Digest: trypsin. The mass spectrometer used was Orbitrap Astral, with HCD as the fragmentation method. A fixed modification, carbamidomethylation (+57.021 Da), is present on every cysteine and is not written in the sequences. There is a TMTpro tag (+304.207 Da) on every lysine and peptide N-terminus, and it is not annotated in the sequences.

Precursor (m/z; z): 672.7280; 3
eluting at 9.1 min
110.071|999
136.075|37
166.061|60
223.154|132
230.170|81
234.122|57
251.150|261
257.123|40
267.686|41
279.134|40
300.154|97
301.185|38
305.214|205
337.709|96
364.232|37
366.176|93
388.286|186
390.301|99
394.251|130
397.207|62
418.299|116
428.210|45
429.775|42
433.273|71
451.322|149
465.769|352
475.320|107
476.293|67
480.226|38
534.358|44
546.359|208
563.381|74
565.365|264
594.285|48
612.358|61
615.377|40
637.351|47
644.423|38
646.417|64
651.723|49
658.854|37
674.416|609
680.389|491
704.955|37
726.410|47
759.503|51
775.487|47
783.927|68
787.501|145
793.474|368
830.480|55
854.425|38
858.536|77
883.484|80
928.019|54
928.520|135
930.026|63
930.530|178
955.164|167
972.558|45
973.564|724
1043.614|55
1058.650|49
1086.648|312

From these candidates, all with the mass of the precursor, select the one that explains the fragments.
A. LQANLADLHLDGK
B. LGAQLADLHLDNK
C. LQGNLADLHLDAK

B
Count of matched b and y ions: 3 for A, 17 for B and 3 for C.

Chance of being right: 99%
Annotated peaks:
mz,ion
451.322,y(1)
565.365,y(2)
680.389,y(3)
793.474,y(4)
930.530,y(5)
465.769,y(5)++
1043.614,y(6)
418.299,b(1)
475.320,b(2)
546.359,b(3)
674.416,b(4)
787.501,b(5)
858.536,b(6)
973.564,b(7)
1086.648,b(8)
612.358,b(9)++
726.410,b(11)++
390.301,a(1)
646.417,a(4)
759.503,a(5)
1058.650,a(8)
223.154,int. LH-CO
251.150,int. LH
257.123,int. GAQ
300.154,int. LAD
364.232,int. LHL
366.176,int. DLH
110.071,immonium H
305.214,tag ion